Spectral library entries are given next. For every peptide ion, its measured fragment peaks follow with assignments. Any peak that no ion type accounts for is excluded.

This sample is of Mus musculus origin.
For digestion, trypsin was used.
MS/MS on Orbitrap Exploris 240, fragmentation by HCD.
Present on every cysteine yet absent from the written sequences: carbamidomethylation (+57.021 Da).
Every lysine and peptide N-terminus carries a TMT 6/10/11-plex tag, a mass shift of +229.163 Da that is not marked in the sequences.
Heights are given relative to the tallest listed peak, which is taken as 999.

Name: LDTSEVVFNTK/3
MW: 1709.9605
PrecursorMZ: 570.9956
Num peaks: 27
120.08 519 Imm-F
230.17 155 cleaved tag
262.12 31 int FN
287.18 35 y3-18^2
343.25 33 b1
360.72 18 y4-18^2
376.28 229 y1
458.28 93 b2
459.31 31 y2-18
477.32 317 y2
559.33 87 b3
573.36 66 y3-18
574.34 137 y3-17
591.37 349 y3
618.37 23 a4
628.35 112 b4-18
646.36 130 b4
720.42 45 y4-18
721.41 101 y4-17
738.43 273 y4
747.41 161 a5
757.39 65 b5-18
775.40 999 b5
837.50 46 y5
846.48 91 a6
874.47 501 b6
973.54 120 b7
Confidence in the match: 99%

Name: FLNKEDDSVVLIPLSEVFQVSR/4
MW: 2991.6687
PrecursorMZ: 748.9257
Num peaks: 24
120.08 145 Imm-F
175.12 91 y1
183.15 199 int IP-28
211.14 73 int IP
230.17 113 cleaved tag
262.15 53 y2
298.18 54 int PLS
427.22 50 int PLSE
545.84 50 b5^2
581.32 75 y10^2
603.35 147 b6^2
636.35 173 y5
660.86 290 b7^2
695.37 181 b8-18^2
704.38 613 b8^2
735.41 116 y6
744.91 84 b9-18^2
753.91 917 b9^2
803.45 999 b10^2
859.99 393 b11^2
864.46 57 y7
951.49 357 y8
1064.57 123 y9
1161.63 624 y10
Confidence in the match: 99%

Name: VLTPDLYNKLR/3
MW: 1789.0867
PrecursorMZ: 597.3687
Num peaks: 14
136.08 200 Imm-Y
175.12 434 y1
230.17 598 cleaved tag
301.24 254 a1
329.24 868 b1
442.32 226 b2
518.33 999 y6^2
543.37 335 b3
624.37 261 y8^2
674.89 158 y9^2
731.43 209 y10^2
755.45 647 b5
868.54 112 b6
1247.73 330 y8
Confidence in the match: 99%